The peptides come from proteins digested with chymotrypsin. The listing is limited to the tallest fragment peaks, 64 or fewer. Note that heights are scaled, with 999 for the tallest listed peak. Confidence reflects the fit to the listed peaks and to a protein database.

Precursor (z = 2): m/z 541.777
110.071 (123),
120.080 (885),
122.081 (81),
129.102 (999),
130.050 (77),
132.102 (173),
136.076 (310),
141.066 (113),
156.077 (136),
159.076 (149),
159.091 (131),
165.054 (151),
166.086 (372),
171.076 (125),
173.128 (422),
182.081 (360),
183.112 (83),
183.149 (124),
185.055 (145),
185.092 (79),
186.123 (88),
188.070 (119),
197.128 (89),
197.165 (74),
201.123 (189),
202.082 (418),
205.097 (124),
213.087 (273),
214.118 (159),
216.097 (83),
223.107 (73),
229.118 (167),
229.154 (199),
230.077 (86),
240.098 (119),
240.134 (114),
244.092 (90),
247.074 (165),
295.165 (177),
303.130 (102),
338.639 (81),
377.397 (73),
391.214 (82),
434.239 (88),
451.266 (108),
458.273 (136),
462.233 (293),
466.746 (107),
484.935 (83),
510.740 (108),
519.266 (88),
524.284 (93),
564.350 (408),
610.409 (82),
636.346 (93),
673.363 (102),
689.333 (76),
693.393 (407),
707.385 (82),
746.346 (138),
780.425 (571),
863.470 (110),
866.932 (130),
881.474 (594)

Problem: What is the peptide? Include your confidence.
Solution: SNTSEIRLY, probability 0.99

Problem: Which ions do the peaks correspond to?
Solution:
m/z 182.08: y1+
m/z 295.17: y2+
m/z 451.27: y3+
m/z 564.35: y4+
m/z 693.39: y5+
m/z 780.43: y6+
m/z 881.47: y7+
m/z 202.08: b2+
m/z 303.13: b3+
m/z 434.24: y3-NH3+
m/z 185.06: b2-NH3+
m/z 136.08: Y immonium

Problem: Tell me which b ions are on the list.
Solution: b2 and b3.

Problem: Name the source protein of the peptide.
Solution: U3 small nucleolar RNA-associated protein 13 C-terminal domain-containing protein (CELE_Y53C12B.1, O18215), residues 338 to 346.